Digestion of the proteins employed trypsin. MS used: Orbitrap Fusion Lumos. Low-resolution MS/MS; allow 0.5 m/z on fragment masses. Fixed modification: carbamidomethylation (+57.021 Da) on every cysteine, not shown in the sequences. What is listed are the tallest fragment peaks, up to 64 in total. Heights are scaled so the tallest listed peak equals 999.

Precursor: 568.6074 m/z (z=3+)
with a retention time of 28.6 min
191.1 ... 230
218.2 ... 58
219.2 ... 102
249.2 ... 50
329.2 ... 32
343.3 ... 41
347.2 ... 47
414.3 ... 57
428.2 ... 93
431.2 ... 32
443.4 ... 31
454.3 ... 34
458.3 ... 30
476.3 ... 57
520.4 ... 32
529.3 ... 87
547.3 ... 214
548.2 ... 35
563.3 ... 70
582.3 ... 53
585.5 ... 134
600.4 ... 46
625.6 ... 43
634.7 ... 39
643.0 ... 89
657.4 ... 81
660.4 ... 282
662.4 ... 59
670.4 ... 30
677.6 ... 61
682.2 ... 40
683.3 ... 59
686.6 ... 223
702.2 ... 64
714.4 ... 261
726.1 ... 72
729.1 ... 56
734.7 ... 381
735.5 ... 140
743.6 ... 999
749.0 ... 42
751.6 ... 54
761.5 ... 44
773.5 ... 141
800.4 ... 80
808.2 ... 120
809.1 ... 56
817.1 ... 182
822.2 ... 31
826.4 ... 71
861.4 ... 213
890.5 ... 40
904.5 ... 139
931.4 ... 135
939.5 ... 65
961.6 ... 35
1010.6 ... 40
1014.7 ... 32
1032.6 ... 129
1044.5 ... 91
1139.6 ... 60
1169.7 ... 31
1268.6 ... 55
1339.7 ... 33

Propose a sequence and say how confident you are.
AFNSDHQMLLAEEAK (prob. 99%)

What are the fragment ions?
[(218.2, "y2"), (347.2, "y3"), (476.3, "y4"), (547.3, "y5"), (660.4, "y6"), (773.5, "y7"), (904.5, "y8"), (1032.6, "y9"), (1169.7, "y10"), (585.5, "y10²⁺"), (643.0, "y11²⁺"), (686.6, "y12²⁺"), (743.6, "y13²⁺"), (817.1, "y14²⁺"), (219.2, "b2"), (800.4, "b7"), (931.4, "b8"), (1044.5, "b9"), (329.2, "y3-H2O"), (529.3, "y5-H2O"), (1139.6, "b10-H2O"), (1339.7, "b12-H2O"), (670.4, "b12-H2O²⁺"), (191.1, "a2"), (548.2, "y5 isotope")]